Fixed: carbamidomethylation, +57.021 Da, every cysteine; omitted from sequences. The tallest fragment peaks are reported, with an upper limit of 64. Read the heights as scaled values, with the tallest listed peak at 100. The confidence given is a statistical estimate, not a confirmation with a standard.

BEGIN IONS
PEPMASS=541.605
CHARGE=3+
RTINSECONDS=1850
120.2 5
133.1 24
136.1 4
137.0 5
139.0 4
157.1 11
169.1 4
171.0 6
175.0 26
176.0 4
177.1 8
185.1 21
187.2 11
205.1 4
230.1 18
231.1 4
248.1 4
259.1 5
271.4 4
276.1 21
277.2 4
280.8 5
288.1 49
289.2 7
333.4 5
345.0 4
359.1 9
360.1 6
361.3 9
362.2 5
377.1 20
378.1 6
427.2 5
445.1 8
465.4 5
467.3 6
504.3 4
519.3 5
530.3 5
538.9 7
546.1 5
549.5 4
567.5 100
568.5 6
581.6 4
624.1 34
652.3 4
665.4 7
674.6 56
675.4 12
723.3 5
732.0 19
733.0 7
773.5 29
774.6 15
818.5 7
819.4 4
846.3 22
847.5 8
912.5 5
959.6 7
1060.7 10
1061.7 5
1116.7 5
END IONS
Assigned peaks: 120.2 imm. F, 133.1 a1+, 157.1 y1-H2O+, 175.0 y1+, 248.1 a2+, 276.1 b2+, 288.1 y2+, 359.1 b3-H2O+, 377.1 b3+, 378.1 b3+ 13C, 504.3 y4+, 538.9 y9++, 567.5 y10++, 624.1 y11++, 674.6 y12++, 732.0 y13++, 773.5 y7+, 774.6 y7+ 13C
Leading candidate: CDTIGFRPTASEIR (near certain, 99%)
PTMs: only the fixed ones | Chemical formula: C68H111N21O23S | Monoisotopic mass: 1621.7882 Da | Bonds covered: 9 of 13 | Neutral mass: 1621.793 Da | Order not fixed by the main ion series: F6-R7, P8-A10, S11-E12

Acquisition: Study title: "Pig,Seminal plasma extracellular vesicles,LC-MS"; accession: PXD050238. Sample origin: Sus scrofa domesticus. Conditions of this sample: strain: Yorkshire; material: seminal plasma extracellular vesicles; extract: ultracentrifugation-isolated vesicles, urea lysis, FASP trypsin digest. enzyme=trypsin. Spectra were acquired by HCD fragmentation; the instrument was Orbitrap Fusion. Fragment masses are of low resolution, good to about 0.5 m/z.